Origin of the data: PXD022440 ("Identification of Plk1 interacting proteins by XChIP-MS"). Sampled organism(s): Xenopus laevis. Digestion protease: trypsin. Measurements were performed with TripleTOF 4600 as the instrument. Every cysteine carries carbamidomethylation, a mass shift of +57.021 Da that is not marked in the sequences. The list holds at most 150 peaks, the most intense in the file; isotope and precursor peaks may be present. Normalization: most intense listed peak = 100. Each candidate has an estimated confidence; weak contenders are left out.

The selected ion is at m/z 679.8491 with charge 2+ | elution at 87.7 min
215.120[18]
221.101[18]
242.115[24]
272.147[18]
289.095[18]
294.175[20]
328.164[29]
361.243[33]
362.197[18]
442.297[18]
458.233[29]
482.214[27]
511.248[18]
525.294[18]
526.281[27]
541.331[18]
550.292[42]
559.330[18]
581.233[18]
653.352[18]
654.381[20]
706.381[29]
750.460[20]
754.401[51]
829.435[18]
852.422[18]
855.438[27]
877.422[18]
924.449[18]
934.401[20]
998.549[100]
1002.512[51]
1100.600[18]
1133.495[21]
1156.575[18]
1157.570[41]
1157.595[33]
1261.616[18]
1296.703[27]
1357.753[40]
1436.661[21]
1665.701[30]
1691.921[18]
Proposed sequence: TTGPFTTEYLTK
Match probability: 99%
Close rivals: none in contention
Mods: none
Chemical formula: C62H95N13O21
Error: +5.2 ppm
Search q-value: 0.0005
Order not shown by the fragments: E8-Y9, L10-K12
Peak annotations:
  361.243 y3
  653.352 y5
  754.401 y6
  855.438 y7
  1002.512 y8
  550.292 y9++
  1156.575 y10
  242.115 b3-H2O